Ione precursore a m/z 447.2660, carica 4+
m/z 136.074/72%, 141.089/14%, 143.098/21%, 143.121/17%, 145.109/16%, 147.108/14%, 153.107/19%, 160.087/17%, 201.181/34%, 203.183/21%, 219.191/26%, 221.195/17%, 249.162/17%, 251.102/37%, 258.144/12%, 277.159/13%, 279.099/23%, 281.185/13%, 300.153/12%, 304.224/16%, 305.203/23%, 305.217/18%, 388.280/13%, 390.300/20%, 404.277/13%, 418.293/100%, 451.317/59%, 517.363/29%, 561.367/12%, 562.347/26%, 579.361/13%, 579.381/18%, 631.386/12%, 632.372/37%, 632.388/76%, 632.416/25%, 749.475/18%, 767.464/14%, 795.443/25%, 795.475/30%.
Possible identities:
* [iTRAQ8plex]-LVDYLEGIQK[iTRAQ8plex] | firm, 99%
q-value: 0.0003
From protein: Cytochrome c oxidase assembly factor 7 (Coa7, Q921H9)
Species: Mus musculus
Peak assignments: 451.32 y1+, 579.38 y2+, 749.48 y4+, 418.29 b1+, 517.36 b2+, 632.39 b3+, 795.44 b4+, 561.37 y2-H2O+, 562.35 y2-NH3+, 390.30 a1+, 300.15 internal-LEG, 136.07 immonium Y

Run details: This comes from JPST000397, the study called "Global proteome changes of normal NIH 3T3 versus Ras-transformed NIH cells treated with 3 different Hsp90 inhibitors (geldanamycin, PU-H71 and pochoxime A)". This one is from Mus musculus. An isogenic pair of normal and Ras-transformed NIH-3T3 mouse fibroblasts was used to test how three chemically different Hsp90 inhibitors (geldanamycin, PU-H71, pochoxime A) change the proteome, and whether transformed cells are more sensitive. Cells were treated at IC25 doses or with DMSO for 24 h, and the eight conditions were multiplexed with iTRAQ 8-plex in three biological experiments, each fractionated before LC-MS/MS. Conditions of this sample: material: cultured fibroblast cells; time: 24 h treatment; medium: DMEM with 10% fetal bovine serum; mixed in run: normal NIH-3T3 and Ras-transformed NIH-3T3 cells treated with vehicle (DMSO), geldanamycin, PU-H71 or pochoxime A. Proteins were cut into peptides with trypsin. MS/MS acquired on TripleTOF 5600.